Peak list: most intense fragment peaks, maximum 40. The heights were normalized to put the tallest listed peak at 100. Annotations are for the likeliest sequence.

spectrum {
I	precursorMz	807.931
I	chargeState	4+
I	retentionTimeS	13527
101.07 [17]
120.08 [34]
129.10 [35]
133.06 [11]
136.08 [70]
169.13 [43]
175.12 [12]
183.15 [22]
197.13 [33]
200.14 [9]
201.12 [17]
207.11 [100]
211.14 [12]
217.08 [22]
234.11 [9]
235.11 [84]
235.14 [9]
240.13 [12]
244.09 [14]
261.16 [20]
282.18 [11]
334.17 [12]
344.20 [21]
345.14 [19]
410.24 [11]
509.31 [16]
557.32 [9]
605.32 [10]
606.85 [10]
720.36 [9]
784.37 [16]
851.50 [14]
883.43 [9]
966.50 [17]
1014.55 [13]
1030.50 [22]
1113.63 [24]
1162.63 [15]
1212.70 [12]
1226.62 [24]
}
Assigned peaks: y1 133.06, y2 261.16, y6 784.37, y7 883.43, y8 1030.50, y10 1226.62, b2 235.11, b3 334.17, y6-CH4SO 720.36, y8-CH4SO 966.50, y10-CH4SO 1162.63, a2 207.11, internal VP-CO 169.13, internal PI-CO 183.15, internal VP 197.13, internal VT 201.12, internal PI 211.14, internal TD 217.08, internal DQ 244.09, internal PIA 282.18, internal PVF 344.20, internal TDQ 345.14, internal PIAQ 410.24, internal PIAQV 509.31, Q immonium 101.07, F immonium 120.08, Y immonium 136.08
Best match: AYVPIAQVKDVYVVTDQIPVFVTM[Oxidation]FQKN (90%)
Share of listed intensity explained: 80% | Bonds covered: 8 of 27 | Source protein: Transmembrane glycoprotein NMB (GPNMB, Q14956) | Position in protein: 219-246 | Species: Homo sapiens | Observed mass: 3227.695 Da | Residues whose order the peaks leave open: A1-Y2, P4-I18, P19-V20, T23-Q26

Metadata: Source species: Homo sapiens. Recorded for this sample: material: primary fibroblasts; treatment: untreated control; extract: nuclear protein fraction; method: LC-MS/MS Q Exactive, data-dependent, label-free. Fragmentation method: HCD.